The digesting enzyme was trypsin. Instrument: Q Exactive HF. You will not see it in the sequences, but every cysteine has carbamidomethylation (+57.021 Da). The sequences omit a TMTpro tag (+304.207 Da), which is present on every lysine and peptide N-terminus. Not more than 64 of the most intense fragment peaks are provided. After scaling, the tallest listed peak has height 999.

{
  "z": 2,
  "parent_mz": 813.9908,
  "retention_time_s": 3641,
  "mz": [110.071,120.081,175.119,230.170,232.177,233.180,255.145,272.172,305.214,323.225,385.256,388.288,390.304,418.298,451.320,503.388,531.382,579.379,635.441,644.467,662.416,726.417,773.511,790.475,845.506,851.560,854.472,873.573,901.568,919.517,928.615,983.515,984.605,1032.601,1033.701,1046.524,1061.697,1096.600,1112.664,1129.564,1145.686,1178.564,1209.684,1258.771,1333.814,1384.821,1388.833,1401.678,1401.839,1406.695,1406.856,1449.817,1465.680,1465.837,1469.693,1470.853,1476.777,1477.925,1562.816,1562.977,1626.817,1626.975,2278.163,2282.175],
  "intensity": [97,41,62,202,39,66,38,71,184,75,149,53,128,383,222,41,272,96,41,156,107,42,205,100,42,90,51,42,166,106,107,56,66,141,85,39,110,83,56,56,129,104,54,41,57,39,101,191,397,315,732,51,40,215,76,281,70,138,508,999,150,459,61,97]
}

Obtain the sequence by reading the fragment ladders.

Precursor: m/z 813.9908; charge: 2+; neutral mass: 1625.967 Da.

y-ion ladder, read starting at the C-terminus, from H2O plus a proton (19.018):
y1 451.320: +432.302 = K(+304.21)
y2 579.379: +128.059 = Q
y3 726.417: +147.038 = M(+15.99)
y4 854.472: +128.055 = Q
y5 983.515: +129.043 = E
y6 1096.600: +113.085 = L/I
y7 1209.684: +113.084 = L/I
What is left from the last y ion to MH+: 417.29 = L/I with the terminal +304.21

b ladder (N-terminus first), start = proton (1.007):
b1 418.298: +417.291 = L/I with the terminal +304.21
b2 531.382: +113.084 = L/I
b3 644.467: +113.085 = L/I
b4 773.511: +129.044 = E
b5 901.568: +128.057 = Q
(MH+ - H2O) less the final b ion: 707.40 = an unread stretch

It matches LILEQM[+15.9949]QK, which is 1625.967 Da by calculation. Note that the steps do not separate L from I.

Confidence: confident, 99%
Annotated peaks: tag ion 305.214, a1 390.304, b1 418.298, y1 451.320, a2 503.388, b2 531.382, y2 579.379, b3 644.467, y3-CH4SO 662.416, y3 726.417, b4 773.511, y4-CH4SO 790.475, y4 854.472, a5 873.573, b5 901.568, y5-CH4SO 919.517, y5 983.515, b6-CH4SO 984.605, y6-CH4SO 1032.601, y6 1096.600, b7-CH4SO 1112.664, y7-CH4SO 1145.686, y7 1209.684, precursor 1626.975